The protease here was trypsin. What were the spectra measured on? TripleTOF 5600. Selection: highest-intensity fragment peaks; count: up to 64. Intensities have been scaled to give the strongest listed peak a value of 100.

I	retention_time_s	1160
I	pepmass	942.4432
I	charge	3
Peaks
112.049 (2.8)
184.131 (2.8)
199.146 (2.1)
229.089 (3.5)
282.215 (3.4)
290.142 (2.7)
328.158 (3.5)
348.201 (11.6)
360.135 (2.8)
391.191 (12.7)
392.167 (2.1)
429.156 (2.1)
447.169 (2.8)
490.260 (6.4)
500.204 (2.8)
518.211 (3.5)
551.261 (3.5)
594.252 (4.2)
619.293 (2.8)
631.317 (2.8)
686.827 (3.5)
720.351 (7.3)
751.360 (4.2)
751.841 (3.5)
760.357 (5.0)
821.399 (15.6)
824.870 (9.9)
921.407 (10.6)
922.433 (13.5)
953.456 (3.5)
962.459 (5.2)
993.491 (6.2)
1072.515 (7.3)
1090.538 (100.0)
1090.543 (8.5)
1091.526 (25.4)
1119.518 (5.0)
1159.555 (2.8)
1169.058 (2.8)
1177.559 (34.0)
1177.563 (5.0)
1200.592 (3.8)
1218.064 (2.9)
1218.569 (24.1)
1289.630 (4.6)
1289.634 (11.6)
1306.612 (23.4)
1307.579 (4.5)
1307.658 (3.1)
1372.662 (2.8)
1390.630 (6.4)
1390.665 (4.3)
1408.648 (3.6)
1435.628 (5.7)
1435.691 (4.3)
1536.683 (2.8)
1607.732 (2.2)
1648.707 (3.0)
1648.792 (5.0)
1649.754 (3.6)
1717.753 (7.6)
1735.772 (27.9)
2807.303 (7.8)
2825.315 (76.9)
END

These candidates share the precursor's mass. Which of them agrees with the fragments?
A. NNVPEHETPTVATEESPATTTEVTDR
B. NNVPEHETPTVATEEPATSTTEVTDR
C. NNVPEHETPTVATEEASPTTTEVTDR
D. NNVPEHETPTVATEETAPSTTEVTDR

Candidate A: NNVPEHETPTVATEESPATTTEVTDR.

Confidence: 0.99
Marked peaks:
* 229.089 = b2+
* 290.142 = y2+
* 328.158 = b3+
* 391.191 = y3+
* 447.169 = internal TEES
* 490.260 = y4+
* 551.261 = b10-H2O++
* 594.252 = internal PEHET
* 619.293 = y5+
* 686.827 = b13-H2O++
* 720.351 = y6+
* 751.360 = b14-H2O++
* 751.841 = b14-NH3++
* 760.357 = b14++
* 821.399 = y7+
* 824.870 = b15++
* 921.407 = b8+
* 922.433 = y8+
* 993.491 = y9+
* 1072.515 = y10-H2O+
* 1090.538 = y10+
* 1119.518 = b10+
* 1159.555 = y11-H2O+
* 1177.563 = y11+
* 1218.064 = b23++
* 1218.569 = b11+
* 1289.630 = b12+
* 1306.612 = y12+
* 1372.662 = b13-H2O+
* 1390.665 = b13+
* 1435.628 = y13+
* 1536.683 = y14+
* 1607.732 = y15+
* 1717.753 = b16-H2O+
* 1735.772 = b16+